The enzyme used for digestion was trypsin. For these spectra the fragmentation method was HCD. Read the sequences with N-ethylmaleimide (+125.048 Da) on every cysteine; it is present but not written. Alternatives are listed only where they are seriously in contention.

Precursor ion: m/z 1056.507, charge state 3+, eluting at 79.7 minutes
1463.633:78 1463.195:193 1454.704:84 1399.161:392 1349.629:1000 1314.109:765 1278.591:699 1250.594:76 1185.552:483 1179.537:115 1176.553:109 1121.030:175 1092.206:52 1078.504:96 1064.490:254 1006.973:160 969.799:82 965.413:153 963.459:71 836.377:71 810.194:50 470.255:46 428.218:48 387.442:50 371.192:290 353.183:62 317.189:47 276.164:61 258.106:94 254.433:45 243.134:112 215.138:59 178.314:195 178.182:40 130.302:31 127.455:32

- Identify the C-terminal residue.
  R, arginine.

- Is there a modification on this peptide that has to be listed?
  No modifications to list.

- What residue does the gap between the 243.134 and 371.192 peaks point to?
  They sit 128.058 apart, and that matches glutamine (Q) (residue mass 128.059).

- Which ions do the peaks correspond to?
  276.164 [y2 +TR]; 836.377 [y7]; 965.413 [y8 +E]; 1078.504 [y9 +L]; 1179.537 [y10 +T]; 1250.594 [y11 +A]; 963.459 [y16^2]; 1006.973 [y17^2 +S]; 1064.490 [y18^2 +D]; 1121.030 [y19^2 +I]; 1185.552 [y20^2 +E]; 1278.591 [y21^2 +W]; 1314.109 [y22^2 +A]; 1399.161 [y24^2 +VA]; 1463.195 [y25^2 +Q]; 243.134 [b2 +IE]; 371.192 [b3 +Q]; 470.255 [b4 +V]; 1176.553 [y20-H2O^2]; 353.183 [b3-H2O]; 215.138 [a2]; 258.106 [EQ internal]

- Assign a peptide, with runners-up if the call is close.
  IEQVAAWEIDSYRQEVATLEQSSEETR
Probability: 90%
Next best: IEQVAAWEIDSYRQEVTALEQSSEETR (confidence 5%)
The fragments do not clearly separate these candidates.

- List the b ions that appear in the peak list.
  b2, b3 and b4.

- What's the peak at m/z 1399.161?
  The ion observed at m/z 1399.161 is y24^2. It represents the last 24 residues (VAAWEIDSYRQEVATLEQSSEETR), charge 2+.

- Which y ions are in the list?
  y2, y7, y8, y9, y10, y11, y16, y17, y18, y19, y20, y21, y22, y24 and y25.

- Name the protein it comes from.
  BY PROTMAP: gi|647397946|emb|CDR41404.1| RHTO0S06e01530g1_1 [Rhodosporidium toruloides] (FGENESH: predicted gene_2.63, A0A0K3C846, Rhodotorula toruloides), residues 65 to 91.